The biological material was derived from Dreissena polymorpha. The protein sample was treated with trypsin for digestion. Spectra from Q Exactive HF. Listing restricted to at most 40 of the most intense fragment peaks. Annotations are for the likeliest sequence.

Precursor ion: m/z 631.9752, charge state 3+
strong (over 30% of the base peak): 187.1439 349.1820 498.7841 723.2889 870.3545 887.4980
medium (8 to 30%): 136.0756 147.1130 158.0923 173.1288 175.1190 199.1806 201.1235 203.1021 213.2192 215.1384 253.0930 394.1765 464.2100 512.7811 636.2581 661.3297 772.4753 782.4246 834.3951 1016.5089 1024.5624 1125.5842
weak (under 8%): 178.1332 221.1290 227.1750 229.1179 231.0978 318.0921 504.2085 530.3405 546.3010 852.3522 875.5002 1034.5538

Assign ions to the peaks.
175.12 -> y1, 349.18 -> y3, 464.21 -> y4, 636.26 -> y6, 723.29 -> y7, 870.35 -> y8, 504.21 -> y9^2+, 227.18 -> b2, 530.34 -> b4, 772.48 -> b6, 887.50 -> b7, 1024.56 -> b8, 512.78 -> b8^2+, 158.09 -> y1-NH3, 852.35 -> y8-H2O, 199.18 -> a2, 253.09 -> internal-DH, 318.09 -> internal-DDS, 546.30 -> internal-FRLE

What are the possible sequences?
LIFRLEDHFSGDDSSR, 0.99

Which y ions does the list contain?
y1, y3, y4, y6, y7, y8 and y9.

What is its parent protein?
NTR domain-containing protein (DPMN_187031, A0A9D4DN93), residues 1307 to 1322; it is shared, with other genes numbering 1.

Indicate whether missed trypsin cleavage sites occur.
Missed cleavages: 1; C-terminal to R4.

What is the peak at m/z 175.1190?
m/z 175.1190 is identified as y1, representing the last residue (R), charge 1+.